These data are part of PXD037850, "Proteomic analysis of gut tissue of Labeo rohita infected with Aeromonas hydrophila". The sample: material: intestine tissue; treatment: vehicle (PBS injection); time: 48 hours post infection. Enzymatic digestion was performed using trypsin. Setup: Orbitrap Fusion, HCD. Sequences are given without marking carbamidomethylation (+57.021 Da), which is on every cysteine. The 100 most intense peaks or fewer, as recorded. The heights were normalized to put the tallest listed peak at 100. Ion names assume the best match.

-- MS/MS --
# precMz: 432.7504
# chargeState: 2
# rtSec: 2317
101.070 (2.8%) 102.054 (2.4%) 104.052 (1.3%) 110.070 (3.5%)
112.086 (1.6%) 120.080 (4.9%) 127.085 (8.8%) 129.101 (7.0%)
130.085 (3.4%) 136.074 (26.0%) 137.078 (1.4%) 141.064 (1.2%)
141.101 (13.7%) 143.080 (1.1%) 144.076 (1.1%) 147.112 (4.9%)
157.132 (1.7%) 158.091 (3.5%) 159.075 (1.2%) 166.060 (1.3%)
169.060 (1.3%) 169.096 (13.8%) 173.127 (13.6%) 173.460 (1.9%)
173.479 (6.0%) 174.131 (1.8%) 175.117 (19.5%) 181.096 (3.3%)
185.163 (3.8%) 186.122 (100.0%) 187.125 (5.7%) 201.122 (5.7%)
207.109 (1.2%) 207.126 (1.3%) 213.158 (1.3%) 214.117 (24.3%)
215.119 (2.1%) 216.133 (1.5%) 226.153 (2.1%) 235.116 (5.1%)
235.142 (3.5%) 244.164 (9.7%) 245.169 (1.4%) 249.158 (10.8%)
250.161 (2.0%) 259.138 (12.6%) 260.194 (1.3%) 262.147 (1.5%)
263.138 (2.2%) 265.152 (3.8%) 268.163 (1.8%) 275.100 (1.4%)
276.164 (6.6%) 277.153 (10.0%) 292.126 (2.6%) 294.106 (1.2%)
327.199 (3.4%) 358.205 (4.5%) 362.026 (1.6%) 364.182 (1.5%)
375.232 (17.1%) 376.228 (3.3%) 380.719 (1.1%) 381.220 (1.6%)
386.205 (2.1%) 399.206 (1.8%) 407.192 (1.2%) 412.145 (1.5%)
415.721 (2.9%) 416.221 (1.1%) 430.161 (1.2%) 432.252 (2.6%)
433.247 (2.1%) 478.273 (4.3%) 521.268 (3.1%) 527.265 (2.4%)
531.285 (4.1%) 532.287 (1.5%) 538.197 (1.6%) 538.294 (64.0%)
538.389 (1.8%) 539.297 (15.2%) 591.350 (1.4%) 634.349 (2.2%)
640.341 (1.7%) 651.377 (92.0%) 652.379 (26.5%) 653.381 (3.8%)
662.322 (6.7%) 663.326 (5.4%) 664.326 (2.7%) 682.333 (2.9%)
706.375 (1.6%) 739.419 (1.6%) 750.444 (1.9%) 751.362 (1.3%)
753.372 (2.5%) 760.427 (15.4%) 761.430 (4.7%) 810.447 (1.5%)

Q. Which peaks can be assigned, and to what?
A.
* 112.086 = imm R-NH3
* 136.074 = imm Y
* 137.078 = imm Y iso1
* 158.091 = y1-NH3
* 173.127 = int. VT-CO
* 174.131 = int. VT-CO iso1
* 175.117 = y1
* 185.163 = int. VI-CO
* 186.122 = a2
* 187.125 = a2 iso1
* 201.122 = int. VT
* 213.158 = int. VI
* 214.117 = b2
* 215.119 = b2 iso1
* 235.142 = int. YV-CO
* 249.158 = int. IY-CO
* 250.161 = int. IY-CO iso1
* 259.138 = y2-NH3
* 263.138 = int. YV
* 276.164 = y2
* 277.153 = int. IY
* 327.199 = b3
* 358.205 = y3-NH3
* 364.182 = int. YVT
* 375.232 = y3
* 521.268 = y4-NH3
* 538.294 = y4
* 539.297 = y4 iso1
* 634.349 = y5-NH3
* 651.377 = y5
* 652.379 = y5 iso1
* 653.381 = y5 iso2
* 750.444 = y6

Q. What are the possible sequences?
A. NVIYVTR - firm

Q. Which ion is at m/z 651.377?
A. The ion y5 gives the peak at m/z 651.377; it corresponds to the last 5 residues (IYVTR), charge 1+.

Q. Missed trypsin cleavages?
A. No, none.

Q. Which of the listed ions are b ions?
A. b2 and b3.

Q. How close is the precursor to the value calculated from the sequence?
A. Calculation gives m/z 432.7505, hence an error of -0.3 ppm.